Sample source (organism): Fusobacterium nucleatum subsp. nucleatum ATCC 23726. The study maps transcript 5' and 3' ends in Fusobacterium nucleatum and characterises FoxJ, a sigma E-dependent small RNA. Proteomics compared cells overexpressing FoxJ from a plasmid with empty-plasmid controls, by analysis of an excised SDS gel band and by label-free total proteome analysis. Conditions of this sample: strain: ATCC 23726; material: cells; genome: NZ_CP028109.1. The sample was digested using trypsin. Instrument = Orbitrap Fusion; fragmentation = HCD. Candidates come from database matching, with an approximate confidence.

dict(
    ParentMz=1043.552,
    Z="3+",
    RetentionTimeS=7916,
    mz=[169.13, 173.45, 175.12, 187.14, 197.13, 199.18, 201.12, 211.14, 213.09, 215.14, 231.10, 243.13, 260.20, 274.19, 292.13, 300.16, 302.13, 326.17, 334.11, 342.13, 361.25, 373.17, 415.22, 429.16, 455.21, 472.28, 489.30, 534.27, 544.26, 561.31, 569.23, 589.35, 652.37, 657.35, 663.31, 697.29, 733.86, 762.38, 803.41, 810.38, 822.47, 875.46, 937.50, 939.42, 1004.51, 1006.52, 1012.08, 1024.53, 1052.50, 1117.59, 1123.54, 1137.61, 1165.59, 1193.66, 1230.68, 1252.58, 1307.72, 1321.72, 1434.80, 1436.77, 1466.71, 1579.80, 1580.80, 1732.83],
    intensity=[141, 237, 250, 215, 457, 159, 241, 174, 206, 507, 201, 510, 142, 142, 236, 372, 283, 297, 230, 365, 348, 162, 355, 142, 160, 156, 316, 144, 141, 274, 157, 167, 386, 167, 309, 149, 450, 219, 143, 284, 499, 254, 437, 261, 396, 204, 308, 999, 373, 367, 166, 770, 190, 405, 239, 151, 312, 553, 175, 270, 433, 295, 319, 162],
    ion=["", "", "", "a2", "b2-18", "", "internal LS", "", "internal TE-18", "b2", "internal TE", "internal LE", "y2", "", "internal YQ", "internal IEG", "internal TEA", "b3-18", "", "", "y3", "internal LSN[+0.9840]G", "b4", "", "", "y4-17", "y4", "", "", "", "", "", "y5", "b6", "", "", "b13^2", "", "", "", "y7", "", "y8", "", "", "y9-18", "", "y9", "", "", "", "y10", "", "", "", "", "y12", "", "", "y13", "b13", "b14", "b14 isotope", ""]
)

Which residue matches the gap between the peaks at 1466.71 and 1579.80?
It works out to 113.09, which fits leucine or isoleucine (L/I) (residue mass 113.08).

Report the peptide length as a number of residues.
Residues: 28.

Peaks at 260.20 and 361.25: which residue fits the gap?
Measured gap 101.05 versus residue mass 101.05: a match to threonine (T).

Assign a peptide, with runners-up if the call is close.
ITEALEIQHTTNDLIEGILSN[+0.9840]GLYQTIK (99%)

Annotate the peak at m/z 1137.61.
The ion y10 accounts for m/z 1137.61: the last 10 residues (LSNGLYQTIK), charge 1+.

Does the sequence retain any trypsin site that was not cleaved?
Zero missed sites.

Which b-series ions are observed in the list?
b2, b4, b6, b13 and b14.